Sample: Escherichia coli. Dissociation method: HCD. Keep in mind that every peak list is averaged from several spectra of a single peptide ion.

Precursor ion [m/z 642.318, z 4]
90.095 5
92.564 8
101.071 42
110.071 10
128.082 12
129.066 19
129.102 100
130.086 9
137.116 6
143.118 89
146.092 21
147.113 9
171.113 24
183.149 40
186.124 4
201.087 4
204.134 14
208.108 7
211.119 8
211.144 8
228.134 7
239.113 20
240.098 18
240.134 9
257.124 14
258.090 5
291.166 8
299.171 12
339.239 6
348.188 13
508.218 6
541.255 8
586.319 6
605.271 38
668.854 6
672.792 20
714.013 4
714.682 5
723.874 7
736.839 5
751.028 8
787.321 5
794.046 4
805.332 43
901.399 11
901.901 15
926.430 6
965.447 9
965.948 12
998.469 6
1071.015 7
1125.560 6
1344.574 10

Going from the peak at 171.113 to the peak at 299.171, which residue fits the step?
The two peaks differ by 128.058; this matches glutamine (Q), residue mass 128.059.

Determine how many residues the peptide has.
24 residues.

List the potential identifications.
AVQQPIKAEEKPGRNDPCPC[Carbamidomethyl]GSGK
Estimated probability: 99%

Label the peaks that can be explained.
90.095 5 ?
92.564 8 ?
101.071 42 Imm-Q
110.071 10 ?
128.082 12 ?
129.066 19 ?
129.102 100 y1-H2O
130.086 9 y1-NH3
137.116 6 ?
143.118 89 a2
146.092 21 ?
147.113 9 y1
171.113 24 b2
183.149 40 int(PI-CO)
186.124 4 y2-H2O
201.087 4 int(AE)
204.134 14 y2
208.108 7 ?
211.119 8 ?
211.144 8 int(PI)
228.134 7 int(VQ)
239.113 20 ?
240.098 18 ?
240.134 9 ?
257.124 14 int(QQ)
258.090 5 int(PC[Carbamidomethyl])
291.166 8 y3
299.171 12 b3
339.239 6 int(PIK)
348.188 13 y4
508.218 6 y5
541.255 8 ?
586.319 6 ?
605.271 38 y6
668.854 6 ?
672.792 20 y13^2
714.013 4 y20^3
714.682 5 ?
723.874 7 ?
736.839 5 y14^2
751.028 8 ?
787.321 5 y8-H2O
794.046 4 ?
805.332 43 y8
901.399 11 y17^2
901.901 15 y17^2 M+1
926.430 6 ?
965.447 9 y18^2
965.948 12 y18^2 M+1
998.469 6 ?
1071.015 7 ?
1125.560 6 ?
1344.574 10 y13

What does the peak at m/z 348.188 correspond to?
m/z 348.188 represents y4, namely the last 4 residues (GSGK), charge 1+.

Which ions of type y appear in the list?
y1, y2, y3, y4, y5, y6, y8, y13, y14, y17, y18 and y20.

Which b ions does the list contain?
b2 and b3.

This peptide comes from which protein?
Uncharacterized protein YecA (yecA, P0AD05), residues 190 to 213.